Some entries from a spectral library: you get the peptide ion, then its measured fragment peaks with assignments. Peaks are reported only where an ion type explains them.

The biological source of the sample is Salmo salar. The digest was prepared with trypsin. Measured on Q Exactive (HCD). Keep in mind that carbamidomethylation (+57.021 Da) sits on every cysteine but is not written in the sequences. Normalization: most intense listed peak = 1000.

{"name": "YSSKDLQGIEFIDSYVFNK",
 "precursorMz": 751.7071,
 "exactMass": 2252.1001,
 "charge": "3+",
 "mass_to_charge": [171.113, 201.124, 223.109, 229.118, 251.102, 261.156, 348.119, 366.128, 408.224, 507.296, 581.258, 757.387, 872.416, 879.414, 985.502, 1261.602],
 "intensity": [225, 206, 192, 199, 168, 646, 275, 159, 658, 158, 234, 324, 1000, 740, 553, 252],
 "ann": ["internal GI", "internal DL-CO", "a(2)", "internal DL", "b(2)", "y(2)", "internal DSY-H2O", "internal DSY", "y(3)", "y(4)", "b(5)", "y(6)", "y(7)", "b(8)", "y(8)", "y(10)"]}
Confidence in the match: 0.99

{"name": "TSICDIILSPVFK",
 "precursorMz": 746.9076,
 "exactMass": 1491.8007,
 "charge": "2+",
 "mass_to_charge": [120.081, 129.102, 130.087, 133.043, 147.113, 161.092, 169.133, 171.076, 173.128, 185.092, 189.087, 197.128, 201.124, 227.176, 246.127, 274.122, 276.065, 284.159, 294.182, 302.171, 342.200, 344.197, 361.153, 389.148, 397.243, 476.180, 490.303, 502.233, 559.218, 577.334, 690.419, 803.502, 916.584, 1031.604],
 "intensity": [167, 297, 70, 206, 204, 210, 140, 152, 60, 39, 294, 142, 60, 46, 48, 70, 372, 493, 490, 66, 52, 55, 147, 516, 65, 62, 1000, 80, 53, 613, 404, 527, 237, 247],
 "ann": ["Imm-F", "y(1)-H2O", "y(1)-NH3", "Imm-C(cam)", "y(1)", "a(2)", "internal PV-CO", "b(2)-H2O", "internal SI-CO", "internal SP", "b(2)", "internal PV", "internal SI", "internal II", "internal IC-CO", "internal IC", "internal CD", "b(3)-H2O", "y(2)", "b(3)", "internal DII", "internal PVF", "internal SIC", "internal ICD", "internal LSPV", "internal SICD", "y(4)", "internal ICDI", "b(5)-H2O", "y(5)", "y(6)", "y(7)", "y(8)", "y(9)"]}
Confidence in the match: 0.99

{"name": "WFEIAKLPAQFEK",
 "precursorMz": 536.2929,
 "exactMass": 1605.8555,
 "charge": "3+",
 "mass_to_charge": [120.081, 129.102, 130.086, 147.112, 159.091, 297.156, 306.160, 334.155, 360.189, 390.199, 423.223, 444.226, 463.198, 534.254, 551.281, 622.318, 719.370, 832.452, 1031.586],
 "intensity": [396, 979, 70, 76, 922, 343, 262, 62, 108, 86, 229, 122, 89, 73, 63, 217, 1000, 330, 103],
 "ann": ["Imm-F", "y(1)-H2O", "y(1)-NH3", "y(1)", "Imm-W", "internal PAQ", "a(2)", "b(2)", "y(6)^2+", "internal FEI", "y(3)", "internal PAQF", "b(3)", "y(4)-NH3", "y(4)", "y(5)", "y(6)", "y(7)", "y(9)"]}
Confidence in the match: 0.99

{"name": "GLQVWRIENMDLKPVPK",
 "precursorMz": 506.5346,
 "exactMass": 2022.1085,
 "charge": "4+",
 "mass_to_charge": [143.118, 147.113, 159.092, 171.113, 226.155, 244.165, 294.181, 299.171, 325.223, 341.236, 343.234, 361.119, 440.286, 568.383, 585.312, 681.467, 813.453],
 "intensity": [943, 209, 117, 164, 222, 1000, 110, 112, 87, 26, 26, 24, 363, 77, 39, 93, 30],
 "ann": ["a(2)", "y(1)", "Imm-W", "b(2)", "y(2)-H2O", "y(2)", "internal PVP", "b(3)", "y(3)-H2O", "y(6)^2+", "y(3)", "internal NMD", "y(4)", "y(5)", "internal WRIE", "y(6)", "y(13)^2+"]}
Confidence in the match: 0.99